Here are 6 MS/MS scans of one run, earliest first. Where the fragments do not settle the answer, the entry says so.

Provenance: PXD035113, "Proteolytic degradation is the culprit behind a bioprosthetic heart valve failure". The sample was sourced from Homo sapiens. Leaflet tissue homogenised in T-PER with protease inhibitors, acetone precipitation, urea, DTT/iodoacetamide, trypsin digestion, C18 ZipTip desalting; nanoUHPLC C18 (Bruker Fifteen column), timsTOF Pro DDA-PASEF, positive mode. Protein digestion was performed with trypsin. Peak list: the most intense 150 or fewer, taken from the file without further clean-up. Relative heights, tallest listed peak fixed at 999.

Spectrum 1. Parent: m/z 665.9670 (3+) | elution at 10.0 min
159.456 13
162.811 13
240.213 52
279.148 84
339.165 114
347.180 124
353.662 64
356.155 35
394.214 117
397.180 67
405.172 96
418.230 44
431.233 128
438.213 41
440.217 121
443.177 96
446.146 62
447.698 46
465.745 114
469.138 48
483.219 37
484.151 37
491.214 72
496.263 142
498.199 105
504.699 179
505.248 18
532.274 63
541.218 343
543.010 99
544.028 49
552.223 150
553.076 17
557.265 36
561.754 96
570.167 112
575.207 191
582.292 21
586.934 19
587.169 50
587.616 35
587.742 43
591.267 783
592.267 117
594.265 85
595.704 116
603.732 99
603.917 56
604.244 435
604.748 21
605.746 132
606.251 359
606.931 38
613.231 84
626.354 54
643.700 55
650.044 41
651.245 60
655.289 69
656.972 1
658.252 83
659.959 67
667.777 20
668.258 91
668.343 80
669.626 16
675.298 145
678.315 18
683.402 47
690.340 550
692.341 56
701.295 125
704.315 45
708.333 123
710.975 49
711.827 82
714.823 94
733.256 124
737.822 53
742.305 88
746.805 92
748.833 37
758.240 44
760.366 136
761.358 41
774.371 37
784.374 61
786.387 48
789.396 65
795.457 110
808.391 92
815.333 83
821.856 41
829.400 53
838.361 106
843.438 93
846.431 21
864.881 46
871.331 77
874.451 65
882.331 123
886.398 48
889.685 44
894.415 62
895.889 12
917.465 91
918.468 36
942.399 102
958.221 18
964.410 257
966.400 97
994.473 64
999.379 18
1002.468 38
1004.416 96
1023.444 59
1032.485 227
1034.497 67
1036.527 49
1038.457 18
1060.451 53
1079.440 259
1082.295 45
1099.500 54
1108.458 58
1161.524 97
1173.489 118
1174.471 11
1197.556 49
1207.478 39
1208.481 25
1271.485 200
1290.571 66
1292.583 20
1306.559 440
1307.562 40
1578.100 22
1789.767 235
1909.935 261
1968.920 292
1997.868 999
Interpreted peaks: {"431.233": "y4", "591.267": "y5 +C[Carbamidomethyl]", "690.340": "y6 +V", "789.396": "y7 +V", "846.431": "y8 +G", "917.465": "y9 +A", "1032.485": "y10 +D", "1161.524": "y11 +E", "1290.571": "y12 +E", "353.662": "b6²⁺", "964.410": "b8 +EE", "1079.440": "b9 +D", "1207.478": "b11 +AG", "604.244": "b11²⁺", "1306.559": "b12 +V", "829.400": "y8-NH3", "748.833": "y14-H2O²⁺", "838.361": "b16-H2O²⁺", "659.959": "precursor-H2O³⁺", "592.267": "y5+i", "604.748": "b11²⁺+i", "918.468": "y9+i", "1208.481": "b11+i", "1307.562": "b12+i"}
Potential peptides:
1. AHIC[Carbamidomethyl]SHEEDAGVVC[Carbamidomethyl]AGQR (fairly confident)
Mass error: +5.2 ppm | Taxon: Homo sapiens | Neutral mass: 1994.879 Da

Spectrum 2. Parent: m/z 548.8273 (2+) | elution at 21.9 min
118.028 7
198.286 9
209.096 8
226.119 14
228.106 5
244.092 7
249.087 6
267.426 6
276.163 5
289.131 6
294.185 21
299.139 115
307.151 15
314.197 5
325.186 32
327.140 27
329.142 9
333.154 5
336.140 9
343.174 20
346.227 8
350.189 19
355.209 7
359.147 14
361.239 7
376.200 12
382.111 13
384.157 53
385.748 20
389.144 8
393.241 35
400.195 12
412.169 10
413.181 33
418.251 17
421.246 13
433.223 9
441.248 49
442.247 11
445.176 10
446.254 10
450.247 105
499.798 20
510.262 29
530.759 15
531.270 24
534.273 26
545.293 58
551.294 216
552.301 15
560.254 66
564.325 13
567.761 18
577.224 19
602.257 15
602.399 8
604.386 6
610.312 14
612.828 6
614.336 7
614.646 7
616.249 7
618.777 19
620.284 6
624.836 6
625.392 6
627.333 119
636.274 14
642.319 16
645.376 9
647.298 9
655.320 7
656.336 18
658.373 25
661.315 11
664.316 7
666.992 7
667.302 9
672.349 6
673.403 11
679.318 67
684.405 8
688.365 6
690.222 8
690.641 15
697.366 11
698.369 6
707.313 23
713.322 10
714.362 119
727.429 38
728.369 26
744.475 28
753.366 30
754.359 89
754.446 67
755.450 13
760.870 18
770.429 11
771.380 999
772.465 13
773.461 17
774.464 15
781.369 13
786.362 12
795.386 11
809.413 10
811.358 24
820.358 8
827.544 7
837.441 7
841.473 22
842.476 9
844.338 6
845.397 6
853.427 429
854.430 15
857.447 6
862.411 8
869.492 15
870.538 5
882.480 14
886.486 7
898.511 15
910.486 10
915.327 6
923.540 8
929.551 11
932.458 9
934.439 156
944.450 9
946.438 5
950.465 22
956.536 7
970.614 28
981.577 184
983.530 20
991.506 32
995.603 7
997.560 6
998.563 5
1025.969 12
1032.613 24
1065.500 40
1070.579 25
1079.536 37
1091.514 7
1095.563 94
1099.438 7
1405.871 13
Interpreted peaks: none
Potential peptides: no confident match
Neutral mass: 1095.640 Da
Several fragments fit a peptide of similar m/z: YYGYTGAFR/2 at m/z 549.26, with b3 384.157, y4 450.247, y5 551.294, y6 714.362, y7 771.380, y8 934.439

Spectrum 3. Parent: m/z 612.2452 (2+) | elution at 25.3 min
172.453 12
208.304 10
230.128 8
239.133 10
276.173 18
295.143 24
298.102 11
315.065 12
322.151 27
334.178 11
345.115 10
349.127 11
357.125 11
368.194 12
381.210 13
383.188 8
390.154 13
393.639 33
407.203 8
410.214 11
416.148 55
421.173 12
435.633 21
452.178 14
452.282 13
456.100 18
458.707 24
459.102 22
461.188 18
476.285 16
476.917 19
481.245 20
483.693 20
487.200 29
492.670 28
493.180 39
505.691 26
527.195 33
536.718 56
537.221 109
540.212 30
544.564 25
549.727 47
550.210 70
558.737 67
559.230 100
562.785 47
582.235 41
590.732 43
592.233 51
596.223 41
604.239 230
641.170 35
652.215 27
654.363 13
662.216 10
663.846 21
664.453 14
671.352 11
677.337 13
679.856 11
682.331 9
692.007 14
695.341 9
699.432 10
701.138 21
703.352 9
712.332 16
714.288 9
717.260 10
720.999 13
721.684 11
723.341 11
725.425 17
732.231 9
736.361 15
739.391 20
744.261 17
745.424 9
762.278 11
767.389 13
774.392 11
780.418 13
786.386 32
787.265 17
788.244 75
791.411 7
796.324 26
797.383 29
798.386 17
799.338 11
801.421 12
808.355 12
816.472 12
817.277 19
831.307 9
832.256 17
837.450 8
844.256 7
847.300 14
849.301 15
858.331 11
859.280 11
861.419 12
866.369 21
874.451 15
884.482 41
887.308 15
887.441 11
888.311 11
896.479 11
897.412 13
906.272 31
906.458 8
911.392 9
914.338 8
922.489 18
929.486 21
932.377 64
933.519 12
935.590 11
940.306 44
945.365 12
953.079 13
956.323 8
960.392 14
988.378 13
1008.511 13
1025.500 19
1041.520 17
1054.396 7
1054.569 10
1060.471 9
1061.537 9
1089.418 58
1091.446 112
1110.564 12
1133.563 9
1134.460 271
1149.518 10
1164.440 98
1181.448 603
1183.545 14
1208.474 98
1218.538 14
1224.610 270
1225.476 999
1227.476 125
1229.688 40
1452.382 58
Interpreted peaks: none
Potential peptides: no confident match
Neutral mass: 1222.476 Da

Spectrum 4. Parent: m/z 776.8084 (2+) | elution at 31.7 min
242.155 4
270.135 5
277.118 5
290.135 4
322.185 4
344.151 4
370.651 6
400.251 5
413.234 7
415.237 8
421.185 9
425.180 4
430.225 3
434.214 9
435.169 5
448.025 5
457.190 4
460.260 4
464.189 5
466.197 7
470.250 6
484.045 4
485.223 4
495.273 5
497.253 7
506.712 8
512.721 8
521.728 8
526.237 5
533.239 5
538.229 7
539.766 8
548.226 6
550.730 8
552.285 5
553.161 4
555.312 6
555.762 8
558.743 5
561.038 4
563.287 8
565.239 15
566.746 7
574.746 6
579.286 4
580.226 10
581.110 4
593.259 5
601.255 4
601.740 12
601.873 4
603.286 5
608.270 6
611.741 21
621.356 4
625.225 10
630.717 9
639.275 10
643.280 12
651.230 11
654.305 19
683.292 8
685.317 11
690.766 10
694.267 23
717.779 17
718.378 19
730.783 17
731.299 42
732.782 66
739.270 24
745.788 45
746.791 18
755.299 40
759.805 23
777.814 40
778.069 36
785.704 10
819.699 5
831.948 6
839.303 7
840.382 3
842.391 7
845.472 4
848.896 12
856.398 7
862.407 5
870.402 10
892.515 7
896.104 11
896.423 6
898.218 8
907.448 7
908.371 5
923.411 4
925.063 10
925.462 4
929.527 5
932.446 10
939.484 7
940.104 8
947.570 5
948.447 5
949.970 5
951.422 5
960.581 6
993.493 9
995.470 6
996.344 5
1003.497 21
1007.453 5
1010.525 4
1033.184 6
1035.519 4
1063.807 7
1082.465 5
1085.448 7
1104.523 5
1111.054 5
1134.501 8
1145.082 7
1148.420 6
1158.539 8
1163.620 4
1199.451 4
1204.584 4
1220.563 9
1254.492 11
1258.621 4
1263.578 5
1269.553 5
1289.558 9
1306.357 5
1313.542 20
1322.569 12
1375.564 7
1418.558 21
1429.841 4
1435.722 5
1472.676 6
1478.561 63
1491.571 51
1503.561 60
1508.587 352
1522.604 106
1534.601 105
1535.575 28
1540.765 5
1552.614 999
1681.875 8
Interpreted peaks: none
Potential peptides: unassigned
Neutral mass: 1551.602 Da

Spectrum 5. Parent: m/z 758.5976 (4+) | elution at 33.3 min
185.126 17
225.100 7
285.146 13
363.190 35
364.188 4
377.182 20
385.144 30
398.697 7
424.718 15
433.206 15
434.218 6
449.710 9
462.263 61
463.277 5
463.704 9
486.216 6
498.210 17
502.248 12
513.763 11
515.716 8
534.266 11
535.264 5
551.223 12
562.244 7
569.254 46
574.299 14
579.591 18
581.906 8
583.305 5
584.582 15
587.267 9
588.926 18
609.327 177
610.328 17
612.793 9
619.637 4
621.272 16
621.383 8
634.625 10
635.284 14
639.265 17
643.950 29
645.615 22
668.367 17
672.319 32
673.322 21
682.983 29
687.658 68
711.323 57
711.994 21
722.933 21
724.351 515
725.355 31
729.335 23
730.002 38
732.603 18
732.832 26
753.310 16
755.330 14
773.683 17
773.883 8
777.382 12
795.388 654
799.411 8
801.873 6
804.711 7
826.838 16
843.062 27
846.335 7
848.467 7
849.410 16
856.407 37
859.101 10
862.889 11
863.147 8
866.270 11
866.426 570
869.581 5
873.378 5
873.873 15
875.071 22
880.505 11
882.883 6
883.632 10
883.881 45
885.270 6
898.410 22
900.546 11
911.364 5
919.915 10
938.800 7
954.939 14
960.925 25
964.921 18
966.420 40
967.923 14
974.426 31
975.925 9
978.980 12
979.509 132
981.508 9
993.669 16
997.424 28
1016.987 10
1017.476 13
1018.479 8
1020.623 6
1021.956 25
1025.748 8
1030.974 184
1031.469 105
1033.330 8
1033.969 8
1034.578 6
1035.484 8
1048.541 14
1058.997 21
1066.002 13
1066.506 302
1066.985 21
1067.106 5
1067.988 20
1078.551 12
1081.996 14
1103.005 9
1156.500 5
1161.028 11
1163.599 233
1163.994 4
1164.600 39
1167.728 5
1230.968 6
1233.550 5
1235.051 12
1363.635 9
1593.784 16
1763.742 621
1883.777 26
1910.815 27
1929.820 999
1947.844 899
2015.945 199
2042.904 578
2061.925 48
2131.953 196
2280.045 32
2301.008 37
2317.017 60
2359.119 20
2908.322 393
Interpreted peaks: none
Potential peptides: no peptide assigned
Neutral mass: 3030.361 Da

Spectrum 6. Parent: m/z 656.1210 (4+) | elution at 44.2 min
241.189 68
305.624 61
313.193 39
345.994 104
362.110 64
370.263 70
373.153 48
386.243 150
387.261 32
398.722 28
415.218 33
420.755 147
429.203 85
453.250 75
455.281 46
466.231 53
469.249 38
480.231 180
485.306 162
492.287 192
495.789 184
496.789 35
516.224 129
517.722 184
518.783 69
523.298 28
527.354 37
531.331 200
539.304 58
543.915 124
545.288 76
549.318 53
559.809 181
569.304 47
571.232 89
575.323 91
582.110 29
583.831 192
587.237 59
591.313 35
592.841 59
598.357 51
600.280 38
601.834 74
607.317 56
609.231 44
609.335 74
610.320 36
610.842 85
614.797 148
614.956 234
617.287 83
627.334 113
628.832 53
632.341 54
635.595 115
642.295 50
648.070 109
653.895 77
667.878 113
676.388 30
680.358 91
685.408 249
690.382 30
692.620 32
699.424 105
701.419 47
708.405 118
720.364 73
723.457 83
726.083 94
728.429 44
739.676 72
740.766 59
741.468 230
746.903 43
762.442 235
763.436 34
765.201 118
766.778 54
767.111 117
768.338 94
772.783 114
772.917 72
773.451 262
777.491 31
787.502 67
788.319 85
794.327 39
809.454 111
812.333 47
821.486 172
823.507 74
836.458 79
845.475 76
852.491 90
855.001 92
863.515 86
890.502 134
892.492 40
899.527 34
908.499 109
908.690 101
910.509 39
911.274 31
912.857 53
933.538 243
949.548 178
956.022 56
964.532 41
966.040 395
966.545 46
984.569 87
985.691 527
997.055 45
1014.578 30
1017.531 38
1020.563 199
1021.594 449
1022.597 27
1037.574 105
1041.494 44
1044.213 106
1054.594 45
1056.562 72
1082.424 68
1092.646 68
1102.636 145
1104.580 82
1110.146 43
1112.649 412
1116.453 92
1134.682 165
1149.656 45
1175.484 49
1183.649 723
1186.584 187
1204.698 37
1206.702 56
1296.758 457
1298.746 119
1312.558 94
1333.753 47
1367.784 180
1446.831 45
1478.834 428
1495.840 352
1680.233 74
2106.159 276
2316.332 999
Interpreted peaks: none
Potential peptides: not identified
Neutral mass: 2620.455 Da